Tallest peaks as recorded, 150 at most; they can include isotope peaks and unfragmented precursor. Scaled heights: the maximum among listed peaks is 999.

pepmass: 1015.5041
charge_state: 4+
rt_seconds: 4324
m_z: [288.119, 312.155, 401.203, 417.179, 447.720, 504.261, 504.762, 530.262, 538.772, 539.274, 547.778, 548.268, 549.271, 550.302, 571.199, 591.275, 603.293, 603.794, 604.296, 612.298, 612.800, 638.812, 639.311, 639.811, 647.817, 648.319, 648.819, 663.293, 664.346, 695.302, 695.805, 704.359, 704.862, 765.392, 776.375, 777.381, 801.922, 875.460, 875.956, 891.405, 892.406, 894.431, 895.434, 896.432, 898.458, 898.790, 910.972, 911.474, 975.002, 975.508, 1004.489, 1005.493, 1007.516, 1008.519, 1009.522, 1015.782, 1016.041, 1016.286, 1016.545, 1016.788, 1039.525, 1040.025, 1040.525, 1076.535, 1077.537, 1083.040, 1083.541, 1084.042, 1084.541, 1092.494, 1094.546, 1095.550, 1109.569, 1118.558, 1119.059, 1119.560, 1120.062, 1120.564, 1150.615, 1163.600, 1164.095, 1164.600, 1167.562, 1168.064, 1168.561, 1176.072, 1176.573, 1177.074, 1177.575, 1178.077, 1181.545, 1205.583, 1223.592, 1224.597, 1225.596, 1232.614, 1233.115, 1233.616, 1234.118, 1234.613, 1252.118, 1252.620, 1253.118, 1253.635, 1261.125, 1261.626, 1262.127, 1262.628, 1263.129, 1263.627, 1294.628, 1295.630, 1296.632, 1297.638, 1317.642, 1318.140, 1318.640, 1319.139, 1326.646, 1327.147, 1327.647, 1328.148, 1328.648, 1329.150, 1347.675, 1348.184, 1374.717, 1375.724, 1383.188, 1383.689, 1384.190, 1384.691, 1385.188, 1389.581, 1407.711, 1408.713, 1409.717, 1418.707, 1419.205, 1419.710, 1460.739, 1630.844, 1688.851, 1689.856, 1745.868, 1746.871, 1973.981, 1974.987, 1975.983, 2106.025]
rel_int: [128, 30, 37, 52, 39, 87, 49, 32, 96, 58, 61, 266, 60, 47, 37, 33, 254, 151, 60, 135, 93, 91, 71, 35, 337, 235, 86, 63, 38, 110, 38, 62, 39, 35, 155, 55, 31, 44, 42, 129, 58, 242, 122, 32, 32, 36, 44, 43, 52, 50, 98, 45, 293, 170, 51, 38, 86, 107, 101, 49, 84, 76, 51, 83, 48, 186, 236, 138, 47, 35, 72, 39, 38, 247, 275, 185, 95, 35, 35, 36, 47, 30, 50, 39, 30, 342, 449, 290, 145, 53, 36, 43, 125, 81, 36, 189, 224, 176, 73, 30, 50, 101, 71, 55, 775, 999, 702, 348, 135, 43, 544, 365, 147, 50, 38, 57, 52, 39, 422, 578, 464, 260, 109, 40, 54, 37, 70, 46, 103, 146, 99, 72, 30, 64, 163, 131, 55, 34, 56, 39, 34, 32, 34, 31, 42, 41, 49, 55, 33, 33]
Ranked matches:
  AVEHINTEISEAIMGLDASEQAFLDRTLIDLDGTENK (0.99)
PTMs: none
Elemental formula: C173H280N46O64S
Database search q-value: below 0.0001
Measured neutral mass: 4057.987 Da
Peak identities: 548.268 -> y5 | 663.293 -> y6 | 776.375 -> y7 | 891.405 -> y8 | 1004.489 -> y9 | 1374.717 -> y12 | 801.922 -> y14^2+ | 875.460 -> y15^2+ | 910.972 -> y16^2+ | 975.002 -> y17^2+ | 1039.525 -> y18^2+ | 1083.040 -> y19^2+ | 1118.558 -> y20^2+ | 1176.072 -> y21^2+ | 1232.614 -> y22^2+ | 1261.125 -> y23^2+ | 1326.646 -> y24^2+ | 1383.188 -> y25^2+ | 1418.707 -> y26^2+ | 550.302 -> b5 | 664.346 -> b6 | 765.392 -> b7 | 894.431 -> b8 | 447.720 -> b8^2+ | 1007.516 -> b9 | 504.261 -> b9^2+ | 1094.546 -> b10 | 547.778 -> b10^2+ | 1223.592 -> b11 | 612.298 -> b11^2+ | 1294.628 -> b12 | 647.817 -> b12^2+ | 1407.711 -> b13 | 704.359 -> b13^2+ | 530.262 -> y5-H2O | 1167.562 -> y21-NH3^2+ | 1252.118 -> y23-H2O^2+ | 1252.620 -> y23-NH3^2+ | 1317.642 -> y24-H2O^2+ | 1076.535 -> b10-H2O | 538.772 -> b10-H2O^2+ | 1205.583 -> b11-H2O | 603.293 -> b11-H2O^2+ | 638.812 -> b12-H2O^2+ | 288.119 -> SEA internal | 401.203 -> ISEA internal | 417.179 -> MGLD internal | 504.762 -> b9^2+ M+1 | 539.274 -> b10-H2O^2+ M+1 | 549.271 -> y5 M+1 | 603.794 -> b11-H2O^2+ M+1 | 604.296 -> b11-H2O^2+ M+2 | 612.800 -> b11^2+ M+1 | 639.311 -> b12-H2O^2+ M+1 | 639.811 -> b12-H2O^2+ M+2 | 648.319 -> b12^2+ M+1 | 648.819 -> b12^2+ M+2 | 704.862 -> b13^2+ M+1 | 777.381 -> y7 M+1 | 875.956 -> y15^2+ M+1 | 892.406 -> y8 M+1 | 895.434 -> b8 M+1 | 896.432 -> b8 M+2 | 911.474 -> y16^2+ M+1 | 975.508 -> y17^2+ M+1 | 1005.493 -> y9 M+1 | 1008.519 -> b9 M+1 | 1009.522 -> b9 M+2 | 1040.025 -> y18^2+ M+1 | 1040.525 -> y18^2+ M+2 | 1077.537 -> b10-H2O M+1 | 1083.541 -> y19^2+ M+1 | 1084.042 -> y19^2+ M+2 | 1084.541 -> y19^2+ M+3 | 1095.550 -> b10 M+1 | 1119.059 -> y20^2+ M+1 | 1119.560 -> y20^2+ M+2 | 1120.062 -> y20^2+ M+3 | 1168.064 -> y21-NH3^2+ M+1 | 1168.561 -> y21-NH3^2+ M+2 | 1176.573 -> y21^2+ M+1 | 1177.074 -> y21^2+ M+2 | 1177.575 -> y21^2+ M+3 | 1224.597 -> b11 M+1 | 1225.596 -> b11 M+2 | 1233.115 -> y22^2+ M+1 | 1233.616 -> y22^2+ M+2 | 1234.118 -> y22^2+ M+3 | 1253.118 -> y23-NH3^2+ M+1 | 1261.626 -> y23^2+ M+1 | 1262.127 -> y23^2+ M+2 | 1262.628 -> y23^2+ M+3 | 1295.630 -> b12 M+1 | 1296.632 -> b12 M+2 | 1297.638 -> b12 M+3 | 1318.140 -> y24-H2O^2+ M+1 | 1318.640 -> y24-H2O^2+ M+2 | 1319.139 -> y24-H2O^2+ M+3 | 1327.147 -> y24^2+ M+1 | 1327.647 -> y24^2+ M+2 | 1328.148 -> y24^2+ M+3 | 1375.724 -> y12 M+1 | 1383.689 -> y25^2+ M+1 | 1384.190 -> y25^2+ M+2 | 1384.691 -> y25^2+ M+3 | 1408.713 -> b13 M+1 | 1409.717 -> b13 M+2 | 1419.205 -> y26^2+ M+1 | 1419.710 -> y26^2+ M+2

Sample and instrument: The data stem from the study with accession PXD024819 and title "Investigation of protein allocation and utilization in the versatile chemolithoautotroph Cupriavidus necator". The sample analysed here came from Cupriavidus necator H16. Sample details: strain: H16 (DSM 428); genome: GCA_000009285.2; material: whole cells; setting: chemostat steady state; medium: minimal medium, ammonium limitation (fructose carbon source); dilution rate: 0.25 per hour. Protein cleavage by trypsin. Data were collected with HCD fragmentation on Q Exactive HF.